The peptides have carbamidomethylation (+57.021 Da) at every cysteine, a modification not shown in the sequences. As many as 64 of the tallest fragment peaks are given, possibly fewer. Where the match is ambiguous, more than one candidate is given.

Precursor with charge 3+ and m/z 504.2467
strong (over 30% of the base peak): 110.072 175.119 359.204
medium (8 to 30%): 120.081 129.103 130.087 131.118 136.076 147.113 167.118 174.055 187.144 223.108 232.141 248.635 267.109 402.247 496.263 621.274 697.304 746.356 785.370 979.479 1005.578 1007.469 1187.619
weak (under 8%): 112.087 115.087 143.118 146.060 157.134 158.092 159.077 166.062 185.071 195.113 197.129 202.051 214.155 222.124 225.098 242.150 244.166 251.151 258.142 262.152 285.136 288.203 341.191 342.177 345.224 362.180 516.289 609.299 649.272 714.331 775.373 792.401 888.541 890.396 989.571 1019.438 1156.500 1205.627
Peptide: LQIHEN[Deamidated]GDSNGIGR
Estimated probability: 45%
Competing matches: LQLHEN[Deamidated]GDSNGIGR (confidence 45%)
I/L variants: identical fragment masses.
Peaks accounted for, assuming the first: imm. H = 110.072, imm. R-NH3 = 112.087, y1-NH3 = 158.092, y1 = 175.119, a2 = 214.155, y2 = 232.141, b2 = 242.150, int. NGIG = 342.177, y3 = 345.224, y4 = 402.247, y5 = 516.289, y8 = 775.373, y9 = 890.396, y10 = 1019.438, y11 = 1156.500

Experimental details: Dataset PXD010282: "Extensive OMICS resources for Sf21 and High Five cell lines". The study's record names Spodoptera frugiperda and Trichoplusia ni. The proteins were cleaved with trypsin. The software merged each recognised isotope cluster into one peak at charge 1.